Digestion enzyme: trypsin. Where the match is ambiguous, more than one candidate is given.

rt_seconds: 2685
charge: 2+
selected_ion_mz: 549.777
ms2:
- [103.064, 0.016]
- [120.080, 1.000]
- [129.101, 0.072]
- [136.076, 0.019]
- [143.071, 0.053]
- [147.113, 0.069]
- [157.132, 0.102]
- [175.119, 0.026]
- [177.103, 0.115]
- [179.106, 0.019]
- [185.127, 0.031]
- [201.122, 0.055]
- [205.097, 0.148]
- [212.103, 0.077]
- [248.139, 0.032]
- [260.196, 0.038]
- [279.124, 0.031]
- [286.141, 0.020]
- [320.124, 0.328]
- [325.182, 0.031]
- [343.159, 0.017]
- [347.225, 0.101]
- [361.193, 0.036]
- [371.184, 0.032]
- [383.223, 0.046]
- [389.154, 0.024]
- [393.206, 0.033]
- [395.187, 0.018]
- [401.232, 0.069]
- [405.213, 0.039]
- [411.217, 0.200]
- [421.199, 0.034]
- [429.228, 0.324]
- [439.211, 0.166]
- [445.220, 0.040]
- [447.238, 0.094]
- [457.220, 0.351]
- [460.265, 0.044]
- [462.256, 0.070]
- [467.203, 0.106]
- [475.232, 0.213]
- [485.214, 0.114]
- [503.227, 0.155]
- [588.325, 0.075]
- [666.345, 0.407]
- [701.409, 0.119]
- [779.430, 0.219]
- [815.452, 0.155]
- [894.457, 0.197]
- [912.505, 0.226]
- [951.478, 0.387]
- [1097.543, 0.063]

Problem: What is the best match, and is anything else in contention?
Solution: FGDLGFN[Deamidated]SLK
How sure: secure, 99%

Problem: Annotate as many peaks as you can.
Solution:
| m/z | ion |
|---|---|
| 120.080 | Imm-F |
| 129.101 | y1-H2O |
| 147.113 | y1 |
| 177.103 | a2 |
| 201.122 | internal-SL |
| 205.097 | b2 |
| 260.196 | y2 |
| 286.141 | internal-GDL |
| 320.124 | b3 |
| 343.159 | internal-GDLG |
| 347.225 | y3 |
| 462.256 | y4 |
| 666.345 | y6 |
| 779.430 | y7 |
| 894.457 | y8 |
| 951.478 | y9 |

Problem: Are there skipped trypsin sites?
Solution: Zero.

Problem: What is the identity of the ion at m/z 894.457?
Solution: At m/z 894.457 the ion is y8, which denotes the last 8 residues (DLGFNSLK), charge 1+.

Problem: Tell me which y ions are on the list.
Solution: y1, y2, y3, y4, y6, y7, y8 and y9.

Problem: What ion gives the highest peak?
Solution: Peak m/z 120.080 -> Imm-F: the immonium ion of phenylalanine.